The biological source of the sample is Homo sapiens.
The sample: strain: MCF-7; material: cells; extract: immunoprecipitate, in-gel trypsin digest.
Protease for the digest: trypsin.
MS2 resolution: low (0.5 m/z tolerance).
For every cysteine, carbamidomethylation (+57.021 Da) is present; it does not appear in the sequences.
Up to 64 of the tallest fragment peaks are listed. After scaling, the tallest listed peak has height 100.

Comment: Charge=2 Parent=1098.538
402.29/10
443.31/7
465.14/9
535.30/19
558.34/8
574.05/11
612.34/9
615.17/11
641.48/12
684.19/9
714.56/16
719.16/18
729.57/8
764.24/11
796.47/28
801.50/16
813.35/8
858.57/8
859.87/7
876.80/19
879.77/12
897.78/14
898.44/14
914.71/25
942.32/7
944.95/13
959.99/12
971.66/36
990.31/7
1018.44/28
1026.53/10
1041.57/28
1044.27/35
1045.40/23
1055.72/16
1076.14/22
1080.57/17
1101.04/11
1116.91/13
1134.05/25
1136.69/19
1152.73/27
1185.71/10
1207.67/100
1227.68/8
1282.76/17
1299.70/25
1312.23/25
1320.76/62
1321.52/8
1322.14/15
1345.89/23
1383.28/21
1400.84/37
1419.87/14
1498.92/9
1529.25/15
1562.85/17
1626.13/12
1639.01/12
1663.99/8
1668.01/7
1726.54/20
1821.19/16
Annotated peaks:
- 535.30: y4
- 796.47: y6 +NF
- 1207.67: y9 +YFT
- 1320.76: y10 +L
- 1419.87: y11 +V
- 1152.73: b11
- 1299.70: b12 +F
- 1400.84: b13 +T
- 1026.53: y8-H2O
- 858.57: b9-H2O
- 971.66: b10-H2O
Peptide call: EAFSVVGSVLYFTNFCLDK
Conf.: 0.90
Elemental formula: C102H150N22O30S | Calculated monoisotopic mass: 2195.0609 Da | Backbone bonds with an ion: 7 of 18 | Source protein: Zinc finger CCHC domain-containing protein 8 (ZCCHC8, Q6NZY4) | Neutral mass: 2195.061 Da | Residues the ladder does not order: E1-S8, N14-F15, C16-K19